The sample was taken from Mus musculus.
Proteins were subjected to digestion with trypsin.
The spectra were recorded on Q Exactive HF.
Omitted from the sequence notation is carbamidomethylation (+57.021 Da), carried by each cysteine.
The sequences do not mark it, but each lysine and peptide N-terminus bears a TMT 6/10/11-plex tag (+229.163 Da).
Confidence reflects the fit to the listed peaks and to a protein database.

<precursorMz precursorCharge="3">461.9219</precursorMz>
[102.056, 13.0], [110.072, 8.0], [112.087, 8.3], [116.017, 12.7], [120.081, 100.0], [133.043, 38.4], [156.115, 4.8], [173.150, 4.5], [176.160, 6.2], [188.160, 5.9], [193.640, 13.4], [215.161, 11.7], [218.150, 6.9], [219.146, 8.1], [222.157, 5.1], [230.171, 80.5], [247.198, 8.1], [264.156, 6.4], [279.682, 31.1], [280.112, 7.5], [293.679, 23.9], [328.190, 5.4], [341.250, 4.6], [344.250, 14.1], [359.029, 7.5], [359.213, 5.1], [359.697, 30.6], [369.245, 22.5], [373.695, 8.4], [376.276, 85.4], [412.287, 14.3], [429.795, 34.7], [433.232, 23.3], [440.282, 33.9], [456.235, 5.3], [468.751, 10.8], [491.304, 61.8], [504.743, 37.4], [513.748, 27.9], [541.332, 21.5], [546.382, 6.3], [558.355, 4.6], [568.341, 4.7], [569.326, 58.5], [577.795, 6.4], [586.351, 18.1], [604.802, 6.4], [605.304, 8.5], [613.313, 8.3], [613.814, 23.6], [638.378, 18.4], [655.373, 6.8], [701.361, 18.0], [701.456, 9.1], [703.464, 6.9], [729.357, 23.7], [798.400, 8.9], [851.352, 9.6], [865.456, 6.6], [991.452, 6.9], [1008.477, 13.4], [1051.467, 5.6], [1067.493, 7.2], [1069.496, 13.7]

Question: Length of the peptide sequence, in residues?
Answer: The peptide has 7 residues.

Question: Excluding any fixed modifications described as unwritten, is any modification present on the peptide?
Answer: No, none to report.

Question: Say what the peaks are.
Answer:
- y(1)+, 376.276
- y(2)+, 491.304
- y(3)+, 638.378
- y(4)+, 798.400
- b(1)++, 193.640
- b(3)+, 586.351
- b(3)++, 293.679
- b(4)++, 373.695
- b(6)+, 1008.477
- b(6)++, 504.743
- b(2)-NH3+, 440.282
- b(3)-H2O+, 568.341
- b(3)-NH3+, 569.326
- b(4)-NH3+, 729.357
- b(6)-NH3+, 991.452
- a(3)+, 558.355
- Imm-E, 102.056
- Imm-R-NH3, 112.087
- Imm-F, 120.081
- Imm-C(cam), 133.043
- cleaved tag, 230.171

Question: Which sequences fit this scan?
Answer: RAECFDK (confidence 99%)